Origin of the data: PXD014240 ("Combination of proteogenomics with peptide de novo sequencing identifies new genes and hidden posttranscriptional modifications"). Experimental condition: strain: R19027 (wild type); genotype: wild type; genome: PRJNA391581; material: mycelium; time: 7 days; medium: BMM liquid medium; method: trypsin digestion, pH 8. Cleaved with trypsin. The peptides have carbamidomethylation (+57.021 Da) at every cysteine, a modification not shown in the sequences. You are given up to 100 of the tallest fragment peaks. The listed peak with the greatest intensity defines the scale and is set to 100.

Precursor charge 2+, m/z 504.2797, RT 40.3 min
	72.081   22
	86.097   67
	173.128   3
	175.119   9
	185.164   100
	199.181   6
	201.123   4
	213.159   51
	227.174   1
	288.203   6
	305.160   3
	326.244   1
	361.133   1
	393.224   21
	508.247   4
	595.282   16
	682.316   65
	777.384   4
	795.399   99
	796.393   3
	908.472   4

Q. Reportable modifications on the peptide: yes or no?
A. No, there is none to report.

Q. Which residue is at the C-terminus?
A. Arginine, i.e. R.

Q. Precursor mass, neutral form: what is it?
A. 1006.545 Da = 2 × (m/z − 1.00728).

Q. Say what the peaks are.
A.
72.081	imm V
86.097	imm L/I
173.128	int IS-CO
175.119	y1+
185.164	a2+
199.181	int II-CO
201.123	int IS
213.159	b2+
227.174	int II
305.160	y2-NH3+
326.244	b3+
361.133	int SSDA
393.224	y3+
508.247	y4+
595.282	y5+
682.316	y6+
777.384	y7-H2O+
795.399	y7+

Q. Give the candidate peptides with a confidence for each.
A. VIISSDAFR (very high, 99%)

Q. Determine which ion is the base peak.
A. Assignment for m/z 185.164: a2+, i.e. the first 2 residues (VI), charge 1+, minus CO.

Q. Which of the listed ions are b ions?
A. b2 and b3.

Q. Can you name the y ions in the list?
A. y1, y3, y4, y5, y6 and y7.